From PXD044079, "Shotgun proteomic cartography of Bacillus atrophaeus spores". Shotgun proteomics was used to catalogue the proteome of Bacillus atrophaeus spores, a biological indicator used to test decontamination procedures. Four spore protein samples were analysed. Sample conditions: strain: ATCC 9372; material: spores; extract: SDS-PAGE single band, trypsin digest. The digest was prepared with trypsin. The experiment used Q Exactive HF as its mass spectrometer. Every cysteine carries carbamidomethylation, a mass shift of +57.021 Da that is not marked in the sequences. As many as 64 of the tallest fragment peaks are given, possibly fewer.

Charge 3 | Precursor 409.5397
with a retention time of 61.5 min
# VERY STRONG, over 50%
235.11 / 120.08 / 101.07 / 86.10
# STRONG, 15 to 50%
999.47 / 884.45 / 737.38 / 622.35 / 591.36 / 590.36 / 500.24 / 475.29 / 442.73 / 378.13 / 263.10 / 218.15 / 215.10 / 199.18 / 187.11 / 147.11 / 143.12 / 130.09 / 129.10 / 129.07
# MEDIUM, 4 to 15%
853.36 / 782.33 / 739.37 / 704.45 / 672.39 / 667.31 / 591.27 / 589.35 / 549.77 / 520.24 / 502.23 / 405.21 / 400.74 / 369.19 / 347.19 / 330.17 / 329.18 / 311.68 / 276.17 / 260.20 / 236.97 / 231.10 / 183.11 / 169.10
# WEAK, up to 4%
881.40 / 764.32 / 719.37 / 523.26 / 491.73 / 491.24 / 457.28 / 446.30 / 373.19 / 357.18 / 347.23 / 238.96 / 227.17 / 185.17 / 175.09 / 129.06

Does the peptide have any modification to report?
No, none to report.

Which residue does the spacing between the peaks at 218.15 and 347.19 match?
Here the gap is 129.04, a match for glutamate (E) with its residue mass of 129.04.

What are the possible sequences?
GAVDFDFKEAK
Chance of being right: 0.99

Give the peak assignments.
a2: 101.07
int(DF-CO): 235.11
imm(F): 120.08
y1-H2O: 129.10
y6: 737.38
b2: 129.07
y5: 622.35
y2: 218.15
y1: 147.11
y8 2+: 500.24
int(VD): 215.10
y7 2+: 442.73
int(DF): 263.10
y7: 884.45
int(VD-CO): 187.11
y8: 999.47
y1-NH3: 130.09
y4: 475.29
int(DFD): 378.13
y3-H2O: 329.18
y5 2+: 311.68
y3: 347.19
int(FK): 276.17
y3-NH3: 330.17
int(DFKE): 520.24
y9 2+: 549.77
y6 2+: 369.19
int(FKE): 405.21
y8-NH3 2+: 491.73
y6-H2O: 719.37
y8-H2O 2+: 491.24
y4-H2O: 457.28

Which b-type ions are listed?
b2.

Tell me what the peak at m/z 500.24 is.
For m/z 500.24, the assignment is y8 2+: the last 8 residues (DFDFKEAK), charge 2+.

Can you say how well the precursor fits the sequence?
The calculated value is m/z 409.5399, and the resulting error is -0.5 ppm.